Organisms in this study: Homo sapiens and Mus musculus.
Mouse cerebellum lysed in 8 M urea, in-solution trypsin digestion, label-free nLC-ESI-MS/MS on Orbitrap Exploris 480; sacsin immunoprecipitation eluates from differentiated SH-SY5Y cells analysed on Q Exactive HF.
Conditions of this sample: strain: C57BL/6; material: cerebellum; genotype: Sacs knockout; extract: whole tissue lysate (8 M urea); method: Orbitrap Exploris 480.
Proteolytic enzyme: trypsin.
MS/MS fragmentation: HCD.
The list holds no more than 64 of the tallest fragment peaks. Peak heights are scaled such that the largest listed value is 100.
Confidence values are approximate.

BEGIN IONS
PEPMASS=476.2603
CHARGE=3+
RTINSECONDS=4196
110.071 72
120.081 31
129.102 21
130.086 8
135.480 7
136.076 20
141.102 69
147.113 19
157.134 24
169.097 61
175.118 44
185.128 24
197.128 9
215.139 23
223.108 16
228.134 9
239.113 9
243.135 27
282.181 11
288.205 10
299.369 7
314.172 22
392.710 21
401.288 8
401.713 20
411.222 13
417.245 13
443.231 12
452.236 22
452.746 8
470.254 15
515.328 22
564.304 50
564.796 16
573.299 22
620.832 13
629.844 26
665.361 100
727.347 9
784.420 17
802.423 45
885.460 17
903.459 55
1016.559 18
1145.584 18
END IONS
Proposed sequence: PALEITHTFLER, probability 99%
Modifications: none
Bond coverage: 9 of 11
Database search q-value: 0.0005
From protein: Amine oxidase [flavin-containing] A (Maoa, Q64133)
Position in protein: 482-493
Cleavage: one end was not made by the enzyme
Stretches of unproven order: P1-A2, L10-E11
Interpreted peaks: y5 at 665.361 | Imm-H at 110.071 | a2 at 141.102 | b2 at 169.097 | y7 at 903.459 | y4 at 564.304 | y6 at 802.423 | y1 at 175.118 | Imm-F at 120.081 | internal LE at 243.135 | y10^2 at 629.844 | internal AL-28 at 157.134 | internal AL at 185.128 | internal IT at 215.139 | internal ALE at 314.172 | y9^2 at 573.299 | y7^2 at 452.236 | y6-18^2 at 392.710 | y6^2 at 401.713 | y8 at 1016.559 | y9 at 1145.584 | y6-18 at 784.420 | y7-18 at 885.460 | y9-17^2 at 564.796 | prec-18^3 at 470.254 | y3 at 417.245 | y10-18^2 at 620.832 | b4 at 411.222 | y7-18^2 at 443.231 | b3 at 282.181 | internal IT-18 at 197.128 | internal TH at 239.113